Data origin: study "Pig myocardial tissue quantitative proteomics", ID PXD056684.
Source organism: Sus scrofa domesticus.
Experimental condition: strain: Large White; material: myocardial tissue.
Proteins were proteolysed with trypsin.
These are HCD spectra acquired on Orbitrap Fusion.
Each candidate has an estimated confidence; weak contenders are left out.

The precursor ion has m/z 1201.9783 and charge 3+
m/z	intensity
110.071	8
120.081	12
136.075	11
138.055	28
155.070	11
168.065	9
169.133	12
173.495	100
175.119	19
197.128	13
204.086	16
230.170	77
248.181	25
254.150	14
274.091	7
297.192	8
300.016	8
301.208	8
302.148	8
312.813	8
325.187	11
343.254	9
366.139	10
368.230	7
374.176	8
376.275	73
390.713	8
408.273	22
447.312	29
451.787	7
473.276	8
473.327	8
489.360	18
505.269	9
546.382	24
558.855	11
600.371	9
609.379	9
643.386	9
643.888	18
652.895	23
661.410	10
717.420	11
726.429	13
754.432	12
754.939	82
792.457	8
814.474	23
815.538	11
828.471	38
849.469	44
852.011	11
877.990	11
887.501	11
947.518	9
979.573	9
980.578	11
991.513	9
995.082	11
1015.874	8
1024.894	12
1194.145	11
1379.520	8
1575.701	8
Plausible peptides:
#1 (tmt)-K(tmt)LDSLTTSFGFPVGAATLM(ox)DEVGMDVAK(tmt)	secure, 99%
Chemical formula: C152[13C]12H266N33[15N]3O49S2; Calculated monoisotopic mass: 3602.9184 Da; Error: -1.5 ppm; Share of listed intensity explained: 52%; Cleavages seen: 13 of 27; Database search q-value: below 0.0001; Precursor neutral mass: 3602.913 Da; Order not fixed by the main ion series: K1-D3, L5-T6, P12-V22, G23-M24
Fragment annotation:
m/z 376.28: y(1)
m/z 447.31: y(2)
m/z 546.38: y(3)
m/z 661.41: y(4)
m/z 849.47: y(6)
m/z 815.54: b(3)
m/z 408.27: b(3) 2+
m/z 451.79: b(4) 2+
m/z 558.86: b(6) 2+
m/z 609.38: b(7) 2+
m/z 652.90: b(8) 2+
m/z 726.43: b(9) 2+
m/z 754.94: b(10) 2+
m/z 828.47: b(11) 2+
m/z 600.37: b(7)-H2O 2+
m/z 643.89: b(8)-H2O 2+
m/z 717.42: b(9)-H2O 2+
m/z 169.13: int. PV-CO
m/z 197.13: int. PV
m/z 254.15: int. PVG
m/z 302.15: int. GFP
m/z 325.19: int. PVGA
m/z 120.08: Imm-F
m/z 230.17: intact tag